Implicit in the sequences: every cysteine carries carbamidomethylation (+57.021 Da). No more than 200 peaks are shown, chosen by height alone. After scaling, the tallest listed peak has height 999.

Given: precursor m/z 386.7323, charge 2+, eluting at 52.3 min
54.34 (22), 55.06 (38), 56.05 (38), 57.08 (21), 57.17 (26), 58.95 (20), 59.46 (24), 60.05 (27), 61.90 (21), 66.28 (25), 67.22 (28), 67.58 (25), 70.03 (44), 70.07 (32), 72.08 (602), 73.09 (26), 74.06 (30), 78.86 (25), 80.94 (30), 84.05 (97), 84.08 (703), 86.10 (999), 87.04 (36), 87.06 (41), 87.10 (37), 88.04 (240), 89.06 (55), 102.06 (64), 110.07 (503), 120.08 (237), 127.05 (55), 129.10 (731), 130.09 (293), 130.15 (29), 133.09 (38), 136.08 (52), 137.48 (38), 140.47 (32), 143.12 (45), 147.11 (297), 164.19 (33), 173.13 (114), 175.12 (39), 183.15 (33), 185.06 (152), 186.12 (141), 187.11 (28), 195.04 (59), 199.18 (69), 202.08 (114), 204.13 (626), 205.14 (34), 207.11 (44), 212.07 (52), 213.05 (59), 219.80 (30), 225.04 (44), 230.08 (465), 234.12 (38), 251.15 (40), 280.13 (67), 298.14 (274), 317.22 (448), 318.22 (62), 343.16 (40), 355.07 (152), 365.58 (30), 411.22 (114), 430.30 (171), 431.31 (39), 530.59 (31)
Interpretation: DNILLGK
Match confidence: secure
Modifications: none
Chemical formula: C34H61N9O11
Explained intensity: 60%
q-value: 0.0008
Source protein: Transcription termination factor Rho (rho, P56466)
Position in protein: 387-393
Neutral mass: 771.450 Da
Matched peaks:
immonium L/I	86.10
y(1)-H2O+	129.10
immonium K-NH3	84.08
y(2)+	204.13
b(2)+	230.08
y(3)+	317.22
y(1)+	147.11
y(1)-NH3+	130.09
a(1)+	88.04
y(4)+	430.30
y(2)-H2O+	186.12
a(2)+	202.08
y(3)+ isotope	318.22
b(2)-NH3+	213.05
b(2)-H2O+	212.07
immonium N	87.06
b(3)+	343.16
y(4)+ isotope	431.31
immonium L/I isotope	87.10
y(2)+ isotope	205.14
y(2)-NH3+	187.11

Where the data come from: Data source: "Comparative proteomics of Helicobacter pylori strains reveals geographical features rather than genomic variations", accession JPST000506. The sample: organism: Helicobacter pylori. Protein cleavage by trypsin.